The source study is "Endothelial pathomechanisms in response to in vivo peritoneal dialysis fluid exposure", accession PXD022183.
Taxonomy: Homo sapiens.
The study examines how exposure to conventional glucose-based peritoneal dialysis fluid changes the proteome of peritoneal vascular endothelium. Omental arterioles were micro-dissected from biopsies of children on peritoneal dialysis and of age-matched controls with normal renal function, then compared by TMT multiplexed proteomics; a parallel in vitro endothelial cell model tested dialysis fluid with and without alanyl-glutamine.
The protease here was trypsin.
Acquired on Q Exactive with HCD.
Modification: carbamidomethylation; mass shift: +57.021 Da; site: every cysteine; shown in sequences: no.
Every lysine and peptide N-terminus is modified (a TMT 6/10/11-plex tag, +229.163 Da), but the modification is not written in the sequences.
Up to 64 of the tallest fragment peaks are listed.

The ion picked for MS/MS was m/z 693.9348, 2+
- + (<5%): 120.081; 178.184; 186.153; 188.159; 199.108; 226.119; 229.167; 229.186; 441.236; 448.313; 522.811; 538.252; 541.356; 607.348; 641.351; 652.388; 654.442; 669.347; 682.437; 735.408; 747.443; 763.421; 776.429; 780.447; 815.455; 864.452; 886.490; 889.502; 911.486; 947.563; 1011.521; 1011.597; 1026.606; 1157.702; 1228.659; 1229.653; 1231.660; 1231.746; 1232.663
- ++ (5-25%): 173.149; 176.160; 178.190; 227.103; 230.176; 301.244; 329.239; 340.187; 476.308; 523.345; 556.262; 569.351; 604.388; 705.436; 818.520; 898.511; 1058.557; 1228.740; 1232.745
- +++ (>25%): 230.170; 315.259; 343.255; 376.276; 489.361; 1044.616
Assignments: 376.276 = y1; 489.361 = y2; 604.388 = y3; 705.436 = y4; 818.520 = y5; 947.563 = y6; 1044.616 = y7; 522.811 = y7(2+); 343.255 = b1; 569.351 = b3; 682.437 = b4; 898.511 = b6; 1011.597 = b7; 1026.606 = y7-H2O; 315.259 = a1; 541.356 = a3; 654.442 = a4; 199.108 = internal PE-CO; 227.103 = internal PE; 340.187 = internal PEI; 441.236 = internal PEIT; 556.262 = internal PEITD; 669.347 = internal PEITDL; 230.170 = intact tag
Match: LPEITDLK (secure)
Calculated monoisotopic mass: 1385.8536 Da; Precursor mass error: +1.1 ppm; Matched intensity: 73%; Backbone bonds with an ion: 7 of 7; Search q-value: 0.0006; Source protein: Spectrin alpha chain, erythrocytic 1 (SPTA1, P02549); Residues: 1985-1992; Neutral mass: 1385.855 Da
Apparently also in the isolation window: VFMQEFK (2+, m/z 693.90): 476.308 = b2; 523.345 = y2; 607.348 = b3; 652.388 = y3; 735.408 = b4; 780.447 = y4; 864.452 = b5; 911.486 = y5; 1011.521 = b6; 1058.557 = y6